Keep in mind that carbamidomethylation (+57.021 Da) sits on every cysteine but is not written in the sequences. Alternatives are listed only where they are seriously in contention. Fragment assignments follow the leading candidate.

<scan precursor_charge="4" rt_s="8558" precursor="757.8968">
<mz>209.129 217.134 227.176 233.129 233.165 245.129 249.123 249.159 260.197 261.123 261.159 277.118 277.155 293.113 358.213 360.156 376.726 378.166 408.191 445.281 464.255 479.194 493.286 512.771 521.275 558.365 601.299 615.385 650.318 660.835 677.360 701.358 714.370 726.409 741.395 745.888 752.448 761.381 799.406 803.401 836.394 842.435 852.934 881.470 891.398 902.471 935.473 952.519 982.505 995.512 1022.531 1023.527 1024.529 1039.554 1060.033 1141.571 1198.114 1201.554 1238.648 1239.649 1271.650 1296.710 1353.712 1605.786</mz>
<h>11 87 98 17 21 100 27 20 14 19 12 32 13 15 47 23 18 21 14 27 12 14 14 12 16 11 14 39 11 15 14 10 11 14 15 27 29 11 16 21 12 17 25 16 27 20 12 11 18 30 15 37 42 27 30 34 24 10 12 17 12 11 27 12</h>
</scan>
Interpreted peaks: 260.197 (y2), 445.281 (y4), 558.365 (y5), 615.385 (y6), 752.448 (y7), 376.726 (y7 2+), 881.470 (y8), 952.519 (y9), 1239.649 (y12), 1296.710 (y13), 1353.712 (y14), 677.360 (y14 2+), 745.888 (y15 2+), 1605.786 (y16), 803.401 (y16 2+), 852.934 (y17 2+), 902.471 (y18 2+), 1060.033 (y20 2+), 1141.571 (y21 2+), 761.381 (y21 3+), 1198.114 (y22 2+), 1271.650 (y23 2+), 227.176 (b2), 1039.554 (b8), 995.512 (b17 2+), 1022.531 (y10-NH3), 217.134 (int. PF-CO), 233.129 (int. YP-CO), 233.165 (int. FL-CO), 245.129 (int. PF), 249.159 (int. LY-CO), 261.123 (int. YP), 261.159 (int. FL), 277.155 (int. LY), 293.113 (int. YE), 358.213 (int. PFL), 408.191 (int. YPF), 479.194 (int. YEW), 521.275 (int. LYPF), 650.318 (int. PFLYE), 836.394 (int. PFLYEW)
Likeliest peptide: LLYPFLYEWVVDHGGSISAEHGIGQLK, 99%
Protein's organism: Caenorhabditis elegans
Residues whose order the peaks leave open: Y3-P4, S16-I17, G24-Q25, L26-K27

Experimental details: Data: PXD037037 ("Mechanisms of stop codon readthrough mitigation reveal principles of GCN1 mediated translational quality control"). The study covers Caenorhabditis elegans and Homo sapiens. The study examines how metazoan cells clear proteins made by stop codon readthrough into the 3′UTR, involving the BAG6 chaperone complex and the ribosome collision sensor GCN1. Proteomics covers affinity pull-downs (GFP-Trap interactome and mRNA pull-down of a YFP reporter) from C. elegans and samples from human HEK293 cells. Digestion of the proteins employed trypsin. MS/MS on Q Exactive HF, fragmentation by HCD.